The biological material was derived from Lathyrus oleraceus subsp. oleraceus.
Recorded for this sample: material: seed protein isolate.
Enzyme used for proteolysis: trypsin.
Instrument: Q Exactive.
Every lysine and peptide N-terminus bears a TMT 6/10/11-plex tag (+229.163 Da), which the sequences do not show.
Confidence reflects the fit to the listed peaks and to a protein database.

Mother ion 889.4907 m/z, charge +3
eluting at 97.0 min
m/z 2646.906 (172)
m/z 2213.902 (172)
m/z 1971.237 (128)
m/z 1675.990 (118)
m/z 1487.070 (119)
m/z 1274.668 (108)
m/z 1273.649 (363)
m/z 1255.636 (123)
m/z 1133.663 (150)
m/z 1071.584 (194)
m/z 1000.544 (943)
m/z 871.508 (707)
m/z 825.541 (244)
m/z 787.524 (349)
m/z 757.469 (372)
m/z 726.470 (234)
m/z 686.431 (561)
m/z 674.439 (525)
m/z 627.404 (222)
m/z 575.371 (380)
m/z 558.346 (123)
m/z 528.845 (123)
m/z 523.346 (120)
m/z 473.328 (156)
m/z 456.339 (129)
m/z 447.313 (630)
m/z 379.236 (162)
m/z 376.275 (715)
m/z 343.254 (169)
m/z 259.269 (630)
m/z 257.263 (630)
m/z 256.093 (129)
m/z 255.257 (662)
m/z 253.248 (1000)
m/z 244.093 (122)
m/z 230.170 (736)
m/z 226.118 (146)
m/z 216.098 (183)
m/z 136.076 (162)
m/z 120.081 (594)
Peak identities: {"120.081": "immonium F", "216.098": "int TN", "230.170": "tag ion", "244.093": "int NE", "343.254": "b1+", "376.275": "y1+", "447.313": "y2+", "456.339": "b2+", "558.346": "y3-NH3+", "575.371": "y3+", "674.439": "y4+", "686.431": "b4+", "757.469": "b5+", "787.524": "y5+", "871.508": "b6+", "1000.544": "b7+", "1071.584": "b8+", "1133.663": "y8+", "1255.636": "b10-H2O+", "1273.649": "b10+"}
Candidate peptides:
1. LLTEANEASDFITNMIVQAK [99%]
Elemental formula: C112[13C]8H198N26[15N]2O37S; Mass error: +3.8 ppm; Cleavages seen: 14 of 19; Source protein: Complex 1 LYR protein domain-containing protein (KIW84_064511, A0A9D4WCV8); Position in protein: 68-87; Observed mass: 2665.450 Da